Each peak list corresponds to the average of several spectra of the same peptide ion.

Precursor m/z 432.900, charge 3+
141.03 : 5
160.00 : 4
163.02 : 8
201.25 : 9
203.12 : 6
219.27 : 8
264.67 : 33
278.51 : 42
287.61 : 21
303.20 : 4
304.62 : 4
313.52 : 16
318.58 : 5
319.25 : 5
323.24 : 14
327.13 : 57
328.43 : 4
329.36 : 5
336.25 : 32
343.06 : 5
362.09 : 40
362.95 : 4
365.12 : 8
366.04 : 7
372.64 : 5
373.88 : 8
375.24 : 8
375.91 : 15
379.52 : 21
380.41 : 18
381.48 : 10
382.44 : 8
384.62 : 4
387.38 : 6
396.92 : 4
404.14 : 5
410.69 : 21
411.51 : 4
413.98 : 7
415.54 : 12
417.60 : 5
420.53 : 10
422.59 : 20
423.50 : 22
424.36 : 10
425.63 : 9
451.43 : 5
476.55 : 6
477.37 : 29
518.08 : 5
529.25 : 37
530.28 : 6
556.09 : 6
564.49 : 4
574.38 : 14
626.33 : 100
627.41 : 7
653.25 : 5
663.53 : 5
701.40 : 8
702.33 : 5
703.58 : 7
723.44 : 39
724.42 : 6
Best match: [iTRAQ8plex]-DGPPPPEQR
Reliability: almost certain
Modifications: an iTRAQ 8-plex tag on the N-terminus
Calculated mass: 1295.6777 Da
Matched intensity: 47%
Bonds covered: 5 of 8
From protein: Multiple organellar RNA editing factor 9, chloroplastic (MORF9, Q9LPZ1)
Location: 212-220
Residues the ladder does not order: D1-G2, P6-E7, Q8-R9
Peak identities: 303.20 -> y2, 327.13 -> b4-H2O++, 336.25 -> b4++, 362.09 -> y6++, 375.91 -> b5-H2O++, 410.69 -> y7++, 477.37 -> b2, 529.25 -> y4, 530.28 -> y4 13C, 574.38 -> b3, 626.33 -> y5, 627.41 -> y5 13C, 723.44 -> y6, 724.42 -> y6 13C

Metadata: The sample comes from Arabidopsis thaliana. Note that fragmentation was by CID. Low-resolution MS/MS; allow 0.5 m/z on fragment masses.